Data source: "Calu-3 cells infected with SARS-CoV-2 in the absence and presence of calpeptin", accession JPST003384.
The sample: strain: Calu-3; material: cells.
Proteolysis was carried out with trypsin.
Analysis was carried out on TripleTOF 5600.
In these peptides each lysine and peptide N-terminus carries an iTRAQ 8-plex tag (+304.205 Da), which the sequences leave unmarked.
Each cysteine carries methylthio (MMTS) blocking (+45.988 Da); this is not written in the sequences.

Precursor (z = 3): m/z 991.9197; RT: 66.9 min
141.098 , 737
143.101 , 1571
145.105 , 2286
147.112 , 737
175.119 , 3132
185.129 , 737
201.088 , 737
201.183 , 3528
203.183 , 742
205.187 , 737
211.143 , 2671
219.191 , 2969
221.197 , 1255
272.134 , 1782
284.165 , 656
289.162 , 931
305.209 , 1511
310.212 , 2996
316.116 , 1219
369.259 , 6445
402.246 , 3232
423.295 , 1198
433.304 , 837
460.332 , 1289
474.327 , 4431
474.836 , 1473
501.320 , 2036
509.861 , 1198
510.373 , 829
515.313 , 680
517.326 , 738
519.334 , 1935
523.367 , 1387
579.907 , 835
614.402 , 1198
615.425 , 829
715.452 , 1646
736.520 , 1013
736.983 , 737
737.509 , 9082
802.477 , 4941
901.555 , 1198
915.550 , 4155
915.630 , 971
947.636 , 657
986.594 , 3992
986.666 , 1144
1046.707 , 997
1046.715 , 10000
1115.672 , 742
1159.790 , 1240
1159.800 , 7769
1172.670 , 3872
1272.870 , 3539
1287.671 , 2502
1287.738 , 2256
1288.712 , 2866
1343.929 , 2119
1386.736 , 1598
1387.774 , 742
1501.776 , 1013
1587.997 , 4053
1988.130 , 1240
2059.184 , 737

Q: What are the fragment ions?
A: 175.119 [y1]; 185.129 [IA internal]; 201.088 [AE internal]; 211.143 [PL internal]; 272.134 [y2-NH3]; 289.162 [y2]; 305.209 [whole tag]; 310.212 [PLV internal]; 316.116 [AED internal]; 369.259 [b1^2]; 402.246 [y3]; 423.295 [PLVI internal]; 474.327 [b3^2]; 501.320 [y4]; 614.402 [y5]; 715.452 [y6]; 736.983 [b8^2]; 737.509 [b1]; 802.477 [y7]; 901.555 [b11^2]; 915.550 [y8]; 947.636 [b3]; 986.594 [y9]; 1046.715 [b4]; 1159.800 [b5]; 1172.670 [y11]; 1272.870 [b6]; 1287.671 [y12]; 1343.929 [b7]; 1386.736 [y13]; 1501.776 [y14]; 1587.997 [b9]; 1988.130 [b13]; 2059.184 [b14]

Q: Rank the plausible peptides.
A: KPLVIIAEDVDGEALSTLVLNR
Conf.: confident
Also possible: none close

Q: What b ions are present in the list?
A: b1, b3, b4, b5, b6, b7, b8, b9, b11, b13 and b14.

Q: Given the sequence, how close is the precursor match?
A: With a calculated m/z of 991.9197, the error comes to 0.0 ppm.